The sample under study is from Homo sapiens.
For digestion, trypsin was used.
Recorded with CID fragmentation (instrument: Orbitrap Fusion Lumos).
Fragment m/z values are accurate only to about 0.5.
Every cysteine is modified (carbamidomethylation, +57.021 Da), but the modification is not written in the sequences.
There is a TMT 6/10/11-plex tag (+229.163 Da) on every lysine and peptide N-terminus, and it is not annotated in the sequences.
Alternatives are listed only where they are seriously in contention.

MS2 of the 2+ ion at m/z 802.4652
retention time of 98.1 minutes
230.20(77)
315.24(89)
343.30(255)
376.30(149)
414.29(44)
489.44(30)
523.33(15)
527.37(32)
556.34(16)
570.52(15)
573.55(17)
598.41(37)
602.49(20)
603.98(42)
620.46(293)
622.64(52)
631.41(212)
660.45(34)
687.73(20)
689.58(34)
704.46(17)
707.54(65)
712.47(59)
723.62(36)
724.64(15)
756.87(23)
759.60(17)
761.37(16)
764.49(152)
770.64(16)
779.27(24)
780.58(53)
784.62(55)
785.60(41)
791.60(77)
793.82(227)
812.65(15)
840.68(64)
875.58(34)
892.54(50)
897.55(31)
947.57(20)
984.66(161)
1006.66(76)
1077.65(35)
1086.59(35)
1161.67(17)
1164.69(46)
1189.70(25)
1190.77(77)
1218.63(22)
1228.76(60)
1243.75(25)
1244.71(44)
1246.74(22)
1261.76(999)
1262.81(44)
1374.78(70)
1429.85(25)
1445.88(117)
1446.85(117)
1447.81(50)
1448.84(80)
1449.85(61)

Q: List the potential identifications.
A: LPSANQGSPFK (confident, 99%)

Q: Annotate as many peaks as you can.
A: 315.24 [a1]; 343.30 [b1]; 376.30 [y1]; 523.33 [y2]; 527.37 [b3]; 598.41 [b4]; 602.49 [y3-H2O]; 620.46 [y3]; 631.41 [y10^2+]; 689.58 [y4-H2O]; 707.54 [y4]; 712.47 [b5]; 764.49 [y5]; 793.82 [precursor-H2O^2+]; 840.68 [b6]; 875.58 [y6-NH3]; 892.54 [y6]; 897.55 [b7]; 984.66 [b8]; 1006.66 [y7]; 1077.65 [y8]; 1164.69 [y9]; 1228.76 [b10]; 1243.75 [y10-H2O]; 1244.71 [y10-NH3]; 1261.76 [y10]; 1262.81 [y10 isotope]